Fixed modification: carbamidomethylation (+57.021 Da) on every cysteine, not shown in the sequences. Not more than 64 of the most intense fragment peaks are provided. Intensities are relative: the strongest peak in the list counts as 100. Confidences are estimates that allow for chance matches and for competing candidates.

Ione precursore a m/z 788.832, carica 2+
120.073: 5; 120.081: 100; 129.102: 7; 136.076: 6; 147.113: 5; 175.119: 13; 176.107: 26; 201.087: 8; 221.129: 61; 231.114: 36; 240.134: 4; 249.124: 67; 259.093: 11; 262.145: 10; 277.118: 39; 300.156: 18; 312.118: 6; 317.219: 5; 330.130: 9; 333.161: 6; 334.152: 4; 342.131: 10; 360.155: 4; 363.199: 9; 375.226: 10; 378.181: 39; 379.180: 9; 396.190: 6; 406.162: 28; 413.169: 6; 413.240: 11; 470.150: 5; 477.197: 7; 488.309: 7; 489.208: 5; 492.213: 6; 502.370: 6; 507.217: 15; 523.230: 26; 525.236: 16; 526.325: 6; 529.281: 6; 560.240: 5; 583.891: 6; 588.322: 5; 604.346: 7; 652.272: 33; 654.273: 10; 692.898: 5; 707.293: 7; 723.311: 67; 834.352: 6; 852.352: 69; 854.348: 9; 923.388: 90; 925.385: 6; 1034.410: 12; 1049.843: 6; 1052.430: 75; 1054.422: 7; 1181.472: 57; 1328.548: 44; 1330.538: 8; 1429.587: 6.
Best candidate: FTFEEAEAECTSR (99%)
Formula: C66H97N17O26S | Matched intensity: 80% | Bonds covered: 11 of 12 | Species: Mus musculus | Residues whose order the peaks leave open: T11-S12
Ion assignments: y_1 at 175.12 | y_3 at 363.20 | y_4 at 523.23 | y_5 at 652.27 | y_6 at 723.31 | y_7 at 852.35 | y_8 at 923.39 | y_9 at 1052.43 | y_10 at 1181.47 | y_11 at 1328.55 | y_12 at 1429.59 | b_2 at 249.12 | b_3 at 396.19 | b_4 at 525.24 | b_5 at 654.27 | b_7 at 854.35 | b_8 at 925.39 | y_7-H2O at 834.35 | y_9-H2O at 1034.41 | b_2-H2O at 231.11 | b_3-H2O at 378.18 | b_4-H2O at 507.22 | a_2 at 221.13 | EA internal at 201.09 | EE internal at 259.09 | FE internal at 277.12 | EEA-H2O internal at 312.12 | EEA internal at 330.13 | FEE internal at 406.16 | FEEA internal at 477.20 | immonium F at 120.08

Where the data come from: Sample origin: Mus musculus. Experimental condition: material: brain tryptic digest; dose: 100 ng peptide injected. Peptides were generated by digestion with trypsin. Mass spectrometer: Q Exactive. Fragmentation method: HCD.